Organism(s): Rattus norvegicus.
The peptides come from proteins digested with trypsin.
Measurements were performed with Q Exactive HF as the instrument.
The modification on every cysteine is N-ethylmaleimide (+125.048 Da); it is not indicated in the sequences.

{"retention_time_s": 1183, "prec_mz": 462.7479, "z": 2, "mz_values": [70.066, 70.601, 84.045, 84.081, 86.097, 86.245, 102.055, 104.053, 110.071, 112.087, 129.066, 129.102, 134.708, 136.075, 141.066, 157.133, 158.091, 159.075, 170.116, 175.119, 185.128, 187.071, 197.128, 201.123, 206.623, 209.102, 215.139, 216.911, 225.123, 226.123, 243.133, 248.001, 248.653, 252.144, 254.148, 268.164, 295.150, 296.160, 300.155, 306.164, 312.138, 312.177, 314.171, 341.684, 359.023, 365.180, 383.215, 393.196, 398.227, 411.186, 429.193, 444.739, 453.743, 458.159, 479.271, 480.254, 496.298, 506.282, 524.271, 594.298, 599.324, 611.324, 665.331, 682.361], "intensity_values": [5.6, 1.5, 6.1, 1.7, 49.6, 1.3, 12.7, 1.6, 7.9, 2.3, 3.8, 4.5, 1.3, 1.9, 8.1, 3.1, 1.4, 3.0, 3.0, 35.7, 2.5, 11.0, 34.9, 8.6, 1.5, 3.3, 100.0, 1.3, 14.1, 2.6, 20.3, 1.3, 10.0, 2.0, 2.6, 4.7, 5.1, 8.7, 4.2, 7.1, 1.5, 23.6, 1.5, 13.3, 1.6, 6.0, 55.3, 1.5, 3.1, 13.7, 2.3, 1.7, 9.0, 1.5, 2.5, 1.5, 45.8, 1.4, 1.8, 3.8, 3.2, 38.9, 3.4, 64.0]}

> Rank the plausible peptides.
ELADIAHR
Assignment confidence: 99%
Alternatives: -

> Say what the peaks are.
immonium E-H2O (84.045); immonium L/I (86.097); a1+ (102.055); immonium H (110.071); immonium R-NH3 (112.087); internal-LA-CO (157.133); y1-NH3+ (158.091); internal-AD-CO (159.075); y1+ (175.119); internal-LA (185.128); internal-AD (187.071); internal-AH (209.102); a2+ (215.139); b2-H2O+ (225.123); b2+ (243.133); y4++ (248.653); y2-NH3+ (295.150); b3-H2O+ (296.160); internal-LAD (300.155); y5++ (306.164); y2+ (312.177); b3+ (314.171); y6++ (341.684); y3+ (383.215); y7++ (398.227); b4-H2O+ (411.186); b4+ (429.193); parent-H2O++ (453.743); y4-NH3+ (479.271); y4+ (496.298); b5-H2O+ (524.271); y5-NH3+ (594.298); y5+ (611.324); y6-NH3+ (665.331); y6+ (682.361)